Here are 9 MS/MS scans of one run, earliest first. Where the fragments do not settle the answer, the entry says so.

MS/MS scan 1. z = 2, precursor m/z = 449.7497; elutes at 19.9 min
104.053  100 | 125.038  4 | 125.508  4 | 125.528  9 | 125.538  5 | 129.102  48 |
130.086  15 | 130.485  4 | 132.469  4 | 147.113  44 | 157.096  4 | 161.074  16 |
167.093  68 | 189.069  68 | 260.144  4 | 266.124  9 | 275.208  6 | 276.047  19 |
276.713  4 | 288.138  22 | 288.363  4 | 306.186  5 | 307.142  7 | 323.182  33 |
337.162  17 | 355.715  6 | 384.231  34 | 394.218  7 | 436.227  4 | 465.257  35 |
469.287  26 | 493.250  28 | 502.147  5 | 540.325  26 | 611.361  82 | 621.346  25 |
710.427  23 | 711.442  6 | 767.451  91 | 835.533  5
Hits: {"MGVAAH(cam)KK": "favoured, 75%"}
Observed mass: 897.485 Da
What each peak is: 147.11 is y1+; 275.21 is y2+; 469.29 is y3+; 540.33 is y4+; 611.36 is y5+; 306.19 is y5++; 710.43 is y6+; 355.72 is y6++; 767.45 is y7+; 384.23 is y7++; 189.07 is b2+; 288.14 is b3+; 129.10 is y1-H2O+; 130.09 is y1-NH3+; 161.07 is a2+; 260.14 is a3+; 157.10 is internal GV; 266.12 is internal AH(cam); 323.18 is internal H(cam)K; 337.16 is internal AAH(cam); 394.22 is internal AH(cam)K; 436.23 is internal VAAH(cam); 465.26 is internal AAH(cam)K; 104.05 is immonium M

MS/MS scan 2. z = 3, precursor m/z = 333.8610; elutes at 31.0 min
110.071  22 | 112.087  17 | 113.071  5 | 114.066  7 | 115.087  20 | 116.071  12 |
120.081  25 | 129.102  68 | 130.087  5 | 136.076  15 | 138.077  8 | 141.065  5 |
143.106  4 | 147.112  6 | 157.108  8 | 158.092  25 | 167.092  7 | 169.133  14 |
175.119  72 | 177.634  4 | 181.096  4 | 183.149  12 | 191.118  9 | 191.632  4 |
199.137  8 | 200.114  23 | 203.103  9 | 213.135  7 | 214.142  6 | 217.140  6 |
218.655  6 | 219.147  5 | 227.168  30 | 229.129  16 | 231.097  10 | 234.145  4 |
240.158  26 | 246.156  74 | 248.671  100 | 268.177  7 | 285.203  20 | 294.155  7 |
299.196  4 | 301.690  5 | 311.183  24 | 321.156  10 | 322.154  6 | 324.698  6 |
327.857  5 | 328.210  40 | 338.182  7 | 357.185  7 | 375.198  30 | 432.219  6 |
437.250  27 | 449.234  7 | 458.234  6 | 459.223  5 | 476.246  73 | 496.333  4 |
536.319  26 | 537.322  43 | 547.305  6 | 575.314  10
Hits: {"(carb)-RKPVTEAR": "favoured, 80%", "RK(carb)PVTEAR": "outside chance, 5%"}
Too few site-determining ions to place the modification firmly.
Observed mass: 998.561 Da
What each peak is (best match): 175.12 is y1+; 246.16 is y2+; 375.20 is y3+; 476.25 is y4+; 575.31 is y5+; 200.11 is b1+; 328.21 is b2+; 213.14 is b3++; 157.11 is y1-H2O+; 158.09 is y1-NH3+; 229.13 is y2-NH3+; 357.19 is y3-H2O+; 458.23 is y4-H2O+; 459.22 is y4-NH3+; 311.18 is b2-NH3+; 327.86 is precursor-H2O+++; 112.09 is immonium R-NH3

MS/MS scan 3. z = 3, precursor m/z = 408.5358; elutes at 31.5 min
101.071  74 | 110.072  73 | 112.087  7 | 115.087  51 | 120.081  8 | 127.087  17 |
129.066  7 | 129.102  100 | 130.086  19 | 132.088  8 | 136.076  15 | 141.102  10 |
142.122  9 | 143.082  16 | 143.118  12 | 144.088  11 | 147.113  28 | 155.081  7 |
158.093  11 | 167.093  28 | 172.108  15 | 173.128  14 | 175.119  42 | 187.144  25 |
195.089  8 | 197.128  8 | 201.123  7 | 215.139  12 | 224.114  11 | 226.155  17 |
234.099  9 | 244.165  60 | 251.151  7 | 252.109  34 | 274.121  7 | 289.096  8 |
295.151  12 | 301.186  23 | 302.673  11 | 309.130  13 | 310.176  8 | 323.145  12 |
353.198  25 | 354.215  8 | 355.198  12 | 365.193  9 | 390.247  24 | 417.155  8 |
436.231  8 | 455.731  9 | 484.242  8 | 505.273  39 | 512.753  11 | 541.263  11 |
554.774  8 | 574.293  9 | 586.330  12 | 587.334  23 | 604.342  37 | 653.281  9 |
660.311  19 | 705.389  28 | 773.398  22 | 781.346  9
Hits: {"AAGGH(cam)LC(cam)QQPK": "favoured, 65%", "(cam)-AAGGHLC(cam)QQPK": "outside chance, 10%"}
Too few site-determining ions to place the modification firmly.
Observed mass: 1222.586 Da
What each peak is (best match): 147.11 is y1+; 244.17 is y2+; 660.31 is y5+; 773.40 is y6+; 484.24 is y7++; 512.75 is y8++; 541.26 is y9++; 143.08 is b2+; 129.10 is y1-H2O+; 130.09 is y1-NH3+; 226.16 is y2-H2O+; 354.22 is y3-H2O+; 355.20 is y3-NH3+; 115.09 is a2+; 172.11 is a3+; 309.13 is internal GGH(cam); 365.19 is internal GH(cam)L; 417.16 is internal C(cam)QQ; 101.07 is immonium Q; 110.07 is immonium H

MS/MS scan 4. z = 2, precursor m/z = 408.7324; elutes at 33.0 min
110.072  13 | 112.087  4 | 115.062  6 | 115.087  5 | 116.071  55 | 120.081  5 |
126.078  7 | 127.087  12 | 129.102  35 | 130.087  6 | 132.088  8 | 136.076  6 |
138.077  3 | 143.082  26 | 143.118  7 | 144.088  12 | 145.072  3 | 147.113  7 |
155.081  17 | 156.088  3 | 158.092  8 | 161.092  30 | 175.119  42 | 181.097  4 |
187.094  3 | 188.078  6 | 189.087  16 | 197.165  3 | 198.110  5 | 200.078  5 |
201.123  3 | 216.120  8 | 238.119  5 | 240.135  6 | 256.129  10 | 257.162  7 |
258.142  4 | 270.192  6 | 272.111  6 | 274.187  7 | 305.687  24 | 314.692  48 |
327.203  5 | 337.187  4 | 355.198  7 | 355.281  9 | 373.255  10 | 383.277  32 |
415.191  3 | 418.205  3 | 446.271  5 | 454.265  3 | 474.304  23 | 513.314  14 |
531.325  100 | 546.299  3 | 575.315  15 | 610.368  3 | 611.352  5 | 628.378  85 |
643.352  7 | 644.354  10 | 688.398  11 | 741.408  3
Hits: {"STPGTVVR": "secure, 99%"}
Calculated mass: 815.4501 Da; Matched intensity: 57%; Observed mass: 815.450 Da; Cleavage: one end was not made by the enzyme
What each peak is: 175.12 is y1+; 274.19 is y2+; 373.26 is y3+; 474.30 is y4+; 531.33 is y5+; 628.38 is y6+; 314.69 is y6++; 189.09 is b2+; 158.09 is y1-NH3+; 257.16 is y2-NH3+; 513.31 is y5-H2O+; 610.37 is y6-H2O+; 611.35 is y6-NH3+; 305.69 is y6-H2O++; 161.09 is a2+; 258.14 is a3+; 127.09 is internal PG-CO; 155.08 is internal PG; 201.12 is internal TV; 238.12 is internal TPG-H2O; 256.13 is internal TPG; 355.20 is internal PGTV; 454.27 is internal PGTVV; 112.09 is immonium R-NH3

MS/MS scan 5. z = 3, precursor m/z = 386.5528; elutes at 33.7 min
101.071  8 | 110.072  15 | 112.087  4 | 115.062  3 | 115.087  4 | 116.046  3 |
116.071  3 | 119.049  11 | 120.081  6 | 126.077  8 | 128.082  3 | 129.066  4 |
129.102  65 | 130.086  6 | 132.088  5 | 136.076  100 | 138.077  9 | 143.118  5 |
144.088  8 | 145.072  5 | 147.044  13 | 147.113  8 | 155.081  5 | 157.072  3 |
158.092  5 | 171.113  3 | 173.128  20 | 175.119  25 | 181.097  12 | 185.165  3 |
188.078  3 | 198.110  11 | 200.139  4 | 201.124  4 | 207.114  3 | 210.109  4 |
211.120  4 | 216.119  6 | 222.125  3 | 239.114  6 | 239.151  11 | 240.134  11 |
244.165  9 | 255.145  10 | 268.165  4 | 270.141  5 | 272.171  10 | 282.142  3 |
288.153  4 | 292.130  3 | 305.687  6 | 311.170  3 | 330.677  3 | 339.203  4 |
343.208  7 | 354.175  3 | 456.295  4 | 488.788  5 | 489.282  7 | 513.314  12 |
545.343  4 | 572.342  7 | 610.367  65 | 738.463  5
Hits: {"YQQKPGLAPR": "secure, 99%"}
Calculated mass: 1156.6353 Da; Matched intensity: 47%; Observed mass: 1156.637 Da; Cleavage: one end was not made by the enzyme
What each peak is: 175.12 is y1+; 272.17 is y2+; 343.21 is y3+; 456.30 is y4+; 513.31 is y5+; 610.37 is y6+; 305.69 is y6++; 738.46 is y7+; 292.13 is b2+; 158.09 is y1-NH3+; 255.15 is y2-NH3+; 489.28 is y9-NH3++; 143.12 is internal GL-CO; 155.08 is internal PG; 171.11 is internal GL; 268.17 is internal PGL; 339.20 is internal PGLA; 101.07 is immonium Q; 112.09 is immonium R-NH3; 136.08 is immonium Y

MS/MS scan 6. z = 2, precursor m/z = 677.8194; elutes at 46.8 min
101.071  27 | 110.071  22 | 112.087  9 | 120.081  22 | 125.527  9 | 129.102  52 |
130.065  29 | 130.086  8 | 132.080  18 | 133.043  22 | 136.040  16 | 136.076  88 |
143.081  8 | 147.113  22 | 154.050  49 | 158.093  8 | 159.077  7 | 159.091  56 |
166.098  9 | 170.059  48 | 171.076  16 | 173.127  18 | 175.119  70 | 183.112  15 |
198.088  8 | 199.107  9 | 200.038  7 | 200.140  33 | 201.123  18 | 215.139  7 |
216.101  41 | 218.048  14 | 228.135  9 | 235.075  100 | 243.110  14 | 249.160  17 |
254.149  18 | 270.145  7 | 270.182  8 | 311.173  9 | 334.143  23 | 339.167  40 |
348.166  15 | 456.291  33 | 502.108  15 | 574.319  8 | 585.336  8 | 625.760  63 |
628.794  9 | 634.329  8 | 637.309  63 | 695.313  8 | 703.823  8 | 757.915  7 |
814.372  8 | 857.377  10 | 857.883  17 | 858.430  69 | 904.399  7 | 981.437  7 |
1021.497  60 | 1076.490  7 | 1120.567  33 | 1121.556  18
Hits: {"SM(ox)VYGSEEPLAR": "secure, 99%"}
Calculated mass: 1353.6235 Da; Matched intensity: 35%; Observed mass: 1353.624 Da; Cleavage: one end was not made by the enzyme
What each peak is: 175.12 is y1+; 456.29 is y4+; 585.34 is y5+; 858.43 is y8+; 1021.50 is y9+; 1120.57 is y10+; 235.08 is b2+; 334.14 is b3+; 158.09 is y1-NH3+; 171.08 is b2-CH4SO+; 270.15 is b3-CH4SO+; 112.09 is immonium R-NH3; 136.08 is immonium Y

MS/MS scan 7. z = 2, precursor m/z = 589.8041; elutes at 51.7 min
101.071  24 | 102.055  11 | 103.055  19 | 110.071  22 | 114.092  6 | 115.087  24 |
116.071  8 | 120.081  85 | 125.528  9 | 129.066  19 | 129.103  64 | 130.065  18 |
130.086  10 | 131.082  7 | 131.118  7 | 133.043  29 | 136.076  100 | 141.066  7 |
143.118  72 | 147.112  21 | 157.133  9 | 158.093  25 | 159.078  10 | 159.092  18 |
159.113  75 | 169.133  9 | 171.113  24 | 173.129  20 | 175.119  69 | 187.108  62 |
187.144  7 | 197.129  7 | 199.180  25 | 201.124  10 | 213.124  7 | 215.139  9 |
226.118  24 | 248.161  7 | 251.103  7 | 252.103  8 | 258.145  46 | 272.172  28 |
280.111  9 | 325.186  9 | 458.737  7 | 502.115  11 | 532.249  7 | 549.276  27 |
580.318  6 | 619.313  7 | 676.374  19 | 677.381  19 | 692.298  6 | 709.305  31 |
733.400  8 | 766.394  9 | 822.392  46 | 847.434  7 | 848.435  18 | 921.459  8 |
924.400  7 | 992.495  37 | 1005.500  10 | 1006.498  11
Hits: {"SVAVLC(cam)PYNR": "secure, 99%"}
Calculated mass: 1177.5914 Da; Matched intensity: 41%; Observed mass: 1177.594 Da; Cleavage: one end was not made by the enzyme
What each peak is: 175.12 is y1+; 549.28 is y4+; 709.31 is y5+; 822.39 is y6+; 921.46 is y7+; 992.50 is y8+; 187.11 is b2+; 258.15 is b3+; 158.09 is y1-NH3+; 532.25 is y4-NH3+; 159.11 is a2+; 133.04 is immonium C(cam); 136.08 is immonium Y

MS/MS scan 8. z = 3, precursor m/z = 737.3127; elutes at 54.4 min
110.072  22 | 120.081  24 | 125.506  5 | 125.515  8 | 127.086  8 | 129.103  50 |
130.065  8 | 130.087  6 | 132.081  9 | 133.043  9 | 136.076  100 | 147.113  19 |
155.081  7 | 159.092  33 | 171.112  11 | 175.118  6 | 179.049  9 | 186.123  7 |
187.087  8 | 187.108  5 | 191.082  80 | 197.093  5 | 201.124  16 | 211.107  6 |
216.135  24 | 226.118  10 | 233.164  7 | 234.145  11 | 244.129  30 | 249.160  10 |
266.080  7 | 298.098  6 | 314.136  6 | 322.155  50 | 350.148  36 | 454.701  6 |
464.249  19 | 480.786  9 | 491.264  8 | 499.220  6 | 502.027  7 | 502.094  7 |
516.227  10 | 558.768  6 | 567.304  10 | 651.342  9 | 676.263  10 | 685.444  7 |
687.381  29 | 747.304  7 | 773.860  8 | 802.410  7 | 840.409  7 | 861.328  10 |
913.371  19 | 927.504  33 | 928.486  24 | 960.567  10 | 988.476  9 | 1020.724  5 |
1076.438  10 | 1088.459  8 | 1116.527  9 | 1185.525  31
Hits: {"YWC(cam)NDGKTPGAVNAC(cam)HLSC(cam)": "secure, 99%"}
Calculated mass: 2208.9139 Da; Matched intensity: 35%; Observed mass: 2208.916 Da; Cleavage: one end was not made by the enzyme
What each peak is: 179.05 is y1+; 266.08 is y2+; 516.23 is y4+; 676.26 is y5+; 747.30 is y6+; 861.33 is y7+; 1088.46 is y10+; 1185.53 is y11+; 350.15 is b2+; 322.16 is a2+; 226.12 is internal PGA; 110.07 is immonium H; 133.04 is immonium C(cam); 136.08 is immonium Y; 159.09 is immonium W

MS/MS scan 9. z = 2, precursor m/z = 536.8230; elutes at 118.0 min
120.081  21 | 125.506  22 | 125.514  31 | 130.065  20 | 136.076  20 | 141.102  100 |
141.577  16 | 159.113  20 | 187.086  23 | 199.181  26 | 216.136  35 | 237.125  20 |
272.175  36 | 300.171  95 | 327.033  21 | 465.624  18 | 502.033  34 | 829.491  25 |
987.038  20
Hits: {"WIQSKRPR selected as M+2": "uncertain, 40%"}
Observed mass: 1071.631 Da (M+2 peak)
What each peak is: 272.18 is y2+; 300.17 is b2+

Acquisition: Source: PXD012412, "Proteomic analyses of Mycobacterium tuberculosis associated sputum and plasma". Species listed for the study: Mycobacterium tuberculosis and Homo sapiens. Sample details: extract: FASP tryptic digest. Proteins were digested with trypsin. Spectra from Q Exactive, fragmentation method HCD.